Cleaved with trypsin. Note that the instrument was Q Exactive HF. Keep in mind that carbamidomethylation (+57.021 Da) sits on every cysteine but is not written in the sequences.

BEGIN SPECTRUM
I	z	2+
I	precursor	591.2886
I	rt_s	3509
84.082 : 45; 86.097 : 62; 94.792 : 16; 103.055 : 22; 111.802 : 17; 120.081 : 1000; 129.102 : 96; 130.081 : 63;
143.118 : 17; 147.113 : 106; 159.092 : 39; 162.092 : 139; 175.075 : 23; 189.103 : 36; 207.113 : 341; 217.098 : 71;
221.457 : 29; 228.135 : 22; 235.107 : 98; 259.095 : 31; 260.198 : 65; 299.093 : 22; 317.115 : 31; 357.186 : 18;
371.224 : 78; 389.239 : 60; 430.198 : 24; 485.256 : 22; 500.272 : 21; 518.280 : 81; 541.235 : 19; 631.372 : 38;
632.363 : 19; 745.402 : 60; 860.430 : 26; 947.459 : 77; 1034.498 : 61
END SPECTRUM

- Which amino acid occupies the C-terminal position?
  Residue: lysine (K).

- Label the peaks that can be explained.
  147.113 y1
260.198 y2
389.239 y3
518.280 y4
631.372 y5
745.402 y6
860.430 y7
947.459 y8
1034.498 y9
235.107 b2
129.102 y1-H2O
371.224 y3-H2O
500.272 y4-H2O
217.098 b2-H2O
207.113 a2
228.135 int(NL)
485.256 int(LEEL)
84.082 immonium K-NH3
86.097 immonium L/I
120.081 immonium F

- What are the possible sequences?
  * FSSDNLEELK [very high, 99%]

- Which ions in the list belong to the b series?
  b2.

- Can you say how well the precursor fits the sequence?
  Error in ppm: +1.2 (calculated m/z 591.2879).

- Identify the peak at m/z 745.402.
  The annotation at m/z 745.402 is y6, which stands for the last 6 residues (NLEELK), charge 1+.